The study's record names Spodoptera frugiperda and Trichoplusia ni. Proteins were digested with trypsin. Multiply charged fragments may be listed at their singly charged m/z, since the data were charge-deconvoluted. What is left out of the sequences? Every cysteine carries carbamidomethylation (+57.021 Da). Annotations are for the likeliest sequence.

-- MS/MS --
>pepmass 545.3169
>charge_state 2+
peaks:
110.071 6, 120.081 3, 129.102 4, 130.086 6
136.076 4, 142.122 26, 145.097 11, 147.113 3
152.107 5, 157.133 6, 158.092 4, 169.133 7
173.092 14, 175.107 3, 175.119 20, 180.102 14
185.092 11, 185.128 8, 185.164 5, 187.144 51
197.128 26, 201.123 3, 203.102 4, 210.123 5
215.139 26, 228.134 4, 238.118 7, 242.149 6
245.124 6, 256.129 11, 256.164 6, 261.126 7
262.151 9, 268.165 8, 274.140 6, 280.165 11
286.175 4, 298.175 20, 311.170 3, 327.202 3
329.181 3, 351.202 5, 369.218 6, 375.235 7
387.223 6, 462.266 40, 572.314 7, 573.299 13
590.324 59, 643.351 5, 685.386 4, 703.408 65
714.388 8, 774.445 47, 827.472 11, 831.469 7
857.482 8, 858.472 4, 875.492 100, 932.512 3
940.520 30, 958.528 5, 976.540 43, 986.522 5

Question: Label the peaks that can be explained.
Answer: [(145.097, "TA-CO internal"), (157.133, "AL-CO internal"), (158.092, "y1-NH3"), (173.092, "TA internal"), (175.107, "TT-CO internal"), (175.119, "y1"), (185.092, "TT-H2O internal"), (185.128, "AL internal"), (187.144, "a2"), (197.128, "b2-H2O"), (201.123, "SL internal"), (203.102, "TT internal"), (215.139, "b2"), (242.149, "LQ internal"), (245.124, "y2-NH3"), (256.129, "TTA-H2O internal"), (262.151, "y2"), (268.165, "TAL-H2O internal"), (274.140, "TTA internal"), (286.175, "TAL internal"), (298.175, "b3-H2O"), (311.170, "LQS-H2O internal"), (329.181, "LQS internal"), (375.235, "y3"), (387.223, "b4"), (462.266, "y4"), (572.314, "y5-H2O"), (573.299, "y5-NH3"), (590.324, "y5"), (703.408, "y6"), (774.445, "y7"), (857.482, "y8-H2O"), (858.472, "y8-NH3"), (875.492, "y8"), (958.528, "y9-H2O"), (976.540, "y9")]

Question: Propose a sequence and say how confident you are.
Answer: ITTALQSLSR - 0.99

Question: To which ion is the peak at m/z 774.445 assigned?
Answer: The ion at m/z 774.445 is y7, corresponding to the last 7 residues (ALQSLSR), charge 1+.

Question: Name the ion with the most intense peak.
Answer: For m/z 875.492, the assignment is y8: the last 8 residues (TALQSLSR), charge 1+.

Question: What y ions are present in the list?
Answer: y1, y2, y3, y4, y5, y6, y7, y8 and y9.

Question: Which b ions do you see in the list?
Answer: b2 and b4.